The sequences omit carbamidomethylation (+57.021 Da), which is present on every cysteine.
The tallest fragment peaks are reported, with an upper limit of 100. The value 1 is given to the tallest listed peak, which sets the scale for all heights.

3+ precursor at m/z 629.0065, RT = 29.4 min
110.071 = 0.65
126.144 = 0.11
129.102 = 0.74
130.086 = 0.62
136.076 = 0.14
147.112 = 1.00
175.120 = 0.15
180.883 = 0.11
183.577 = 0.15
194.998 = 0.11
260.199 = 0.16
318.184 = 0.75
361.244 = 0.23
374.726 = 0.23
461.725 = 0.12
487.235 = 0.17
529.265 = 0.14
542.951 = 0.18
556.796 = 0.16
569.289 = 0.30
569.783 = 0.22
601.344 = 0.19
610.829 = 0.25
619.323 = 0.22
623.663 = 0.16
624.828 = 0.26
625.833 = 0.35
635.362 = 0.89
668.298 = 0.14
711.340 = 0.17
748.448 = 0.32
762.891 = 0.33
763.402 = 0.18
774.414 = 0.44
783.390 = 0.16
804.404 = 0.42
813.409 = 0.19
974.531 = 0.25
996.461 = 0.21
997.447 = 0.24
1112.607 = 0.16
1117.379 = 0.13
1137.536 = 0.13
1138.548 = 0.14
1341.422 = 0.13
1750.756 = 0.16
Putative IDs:
#1 RLIHDLPEHHFETLK (99%)
Modified residues: none; Theoretical neutral mass: 1884.0006 Da; Error: -1.6 ppm; Matched intensity: 64%; Bonds covered: 8 of 14; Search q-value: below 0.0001; From protein: Rho GTPase-activating protein 21 (Arhgap21, Q6DFV3); Protein's organism: Mus musculus; Order taken from the database: R1-D5, P7-E8, F11-E12
Peak annotations:
mz,ion
110.071,Imm-H
129.102,y1-H2O
130.086,y1-NH3
147.112,y1
260.199,y2
318.184,b5^2
361.244,y3
374.726,b6^2
569.289,y9^2
624.828,b10^2
625.833,y10^2
635.362,b5
748.448,b6
762.891,b12^2
774.414,y6
804.404,b13-H2O^2
813.409,b13^2
974.531,b8

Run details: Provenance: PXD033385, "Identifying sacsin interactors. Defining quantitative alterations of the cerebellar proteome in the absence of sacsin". Species in the dataset: Homo sapiens and Mus musculus. Recorded for this sample: strain: C57BL/6; material: cerebellum; genotype: wild type; extract: whole tissue lysate (8 M urea); method: Orbitrap Exploris 480. Digested with trypsin. Fragmentation | HCD.